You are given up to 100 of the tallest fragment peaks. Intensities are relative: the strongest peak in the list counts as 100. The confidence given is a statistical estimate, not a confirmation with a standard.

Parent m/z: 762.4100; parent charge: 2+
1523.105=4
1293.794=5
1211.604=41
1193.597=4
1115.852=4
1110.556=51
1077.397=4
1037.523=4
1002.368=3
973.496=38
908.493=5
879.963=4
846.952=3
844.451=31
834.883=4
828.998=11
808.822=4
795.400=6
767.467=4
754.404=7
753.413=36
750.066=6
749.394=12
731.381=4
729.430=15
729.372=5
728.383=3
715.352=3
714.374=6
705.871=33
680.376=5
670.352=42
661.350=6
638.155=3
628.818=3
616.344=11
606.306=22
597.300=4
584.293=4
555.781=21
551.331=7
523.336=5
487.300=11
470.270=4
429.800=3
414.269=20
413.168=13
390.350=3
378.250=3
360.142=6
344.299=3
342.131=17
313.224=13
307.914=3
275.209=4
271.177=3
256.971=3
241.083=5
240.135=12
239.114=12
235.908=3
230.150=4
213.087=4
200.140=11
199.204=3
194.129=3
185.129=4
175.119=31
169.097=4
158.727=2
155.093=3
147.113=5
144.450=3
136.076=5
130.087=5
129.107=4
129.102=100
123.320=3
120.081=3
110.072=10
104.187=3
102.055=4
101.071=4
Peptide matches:
#1 IAKTHEDIEAQIR - 0.99
Mods: none; Molecular formula: C65H110N20O22; Theoretical neutral mass: 1522.8104 Da; Backbone bonds with an ion: 10 of 12; Protein match: Splicing factor 3B subunit 1 (SF3B1, O75533); Residues the ladder does not order: A10-I12
Fragment ions: 175.119: y1; 487.300: y4; 616.344: y5; 729.430: y6; 844.451: y7; 973.496: y8; 1110.556: y9; 555.781: y9^2+; 1211.604: y10; 606.306: y10^2+; 670.352: y11^2+; 705.871: y12^2+; 185.129: b2; 313.224: b3; 414.269: b4; 551.331: b5; 680.376: b6; 795.400: b7; 908.493: b8; 1037.523: b9; 271.177: y2-17; 470.270: y4-17; 1193.597: y10-18; 597.300: y10-18^2+; 661.350: y11-18^2+; 523.336: a5; 753.413: prec-18^2+; 200.140: int. AK; 230.150: int. KT; 239.114: int. TH; 101.071: Imm-Q; 102.055: Imm-E; 110.072: Imm-H

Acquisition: The sample was sourced from Homo sapiens. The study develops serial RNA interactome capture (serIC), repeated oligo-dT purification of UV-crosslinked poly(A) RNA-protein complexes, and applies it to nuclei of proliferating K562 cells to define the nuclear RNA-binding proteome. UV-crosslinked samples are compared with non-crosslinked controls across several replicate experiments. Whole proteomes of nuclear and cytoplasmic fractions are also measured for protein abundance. The sample: strain: K562; material: nuclear fraction; extract: total protein; method: nanoLC-MS/MS Q Exactive Plus, data-dependent; fraction: unfractionated. Digestion was done with trypsin. The fragmentation method was HCD.